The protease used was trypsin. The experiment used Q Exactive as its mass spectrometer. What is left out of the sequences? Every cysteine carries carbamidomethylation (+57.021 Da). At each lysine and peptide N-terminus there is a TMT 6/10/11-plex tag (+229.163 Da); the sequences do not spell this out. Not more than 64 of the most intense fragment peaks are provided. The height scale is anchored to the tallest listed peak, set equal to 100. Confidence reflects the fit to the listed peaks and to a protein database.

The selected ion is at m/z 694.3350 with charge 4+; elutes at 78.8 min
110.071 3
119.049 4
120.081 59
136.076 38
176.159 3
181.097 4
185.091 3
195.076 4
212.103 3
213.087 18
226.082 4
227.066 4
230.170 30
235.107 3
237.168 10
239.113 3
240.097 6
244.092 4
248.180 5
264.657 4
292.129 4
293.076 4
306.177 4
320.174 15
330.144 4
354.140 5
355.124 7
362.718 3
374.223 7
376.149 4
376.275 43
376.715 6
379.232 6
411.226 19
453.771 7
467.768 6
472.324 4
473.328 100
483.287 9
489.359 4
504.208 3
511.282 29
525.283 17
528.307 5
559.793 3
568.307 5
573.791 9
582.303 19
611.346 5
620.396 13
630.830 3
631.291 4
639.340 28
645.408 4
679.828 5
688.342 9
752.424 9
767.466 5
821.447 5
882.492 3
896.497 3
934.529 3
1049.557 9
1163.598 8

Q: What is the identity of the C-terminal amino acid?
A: Lysine, K.

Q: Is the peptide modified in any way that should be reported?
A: Yes. Modification list: phosphorylation on S6.

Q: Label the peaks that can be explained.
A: 110.071 (immonium H), 120.081 (immonium F), 136.076 (immonium Y), 185.091 (internal PD-CO), 212.103 (internal NP), 213.087 (internal PD), 230.170 (intact tag), 237.168 (y2++), 244.092 (internal QD), 292.129 (internal YQ), 320.174 (b4++), 374.223 (b2), 376.149 (internal PDY), 376.275 (y1), 376.715 (b5++), 411.226 (b6-H3PO4++), 467.768 (b7-H3PO4++), 473.328 (y2), 483.287 (a3), 504.208 (internal PDYQ), 511.282 (b3), 525.283 (b8-H3PO4++), 582.303 (b9-H3PO4++), 611.346 (a4), 620.396 (y3), 630.830 (b10-H3PO4++), 631.291 (b9++), 639.340 (b4), 688.342 (b11-H3PO4++), 752.424 (b5), 767.466 (y4), 821.447 (b6-H3PO4), 882.492 (y5), 934.529 (b7-H3PO4), 1049.557 (b8-H3PO4), 1163.598 (b9-H3PO4)

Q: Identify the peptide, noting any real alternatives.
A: GSHQIS[Phospho]LDNPDYQQDFFPK
Assignment confidence: 99%

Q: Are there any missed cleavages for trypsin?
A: No.

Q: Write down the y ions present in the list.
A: y1, y2, y3, y4 and y5.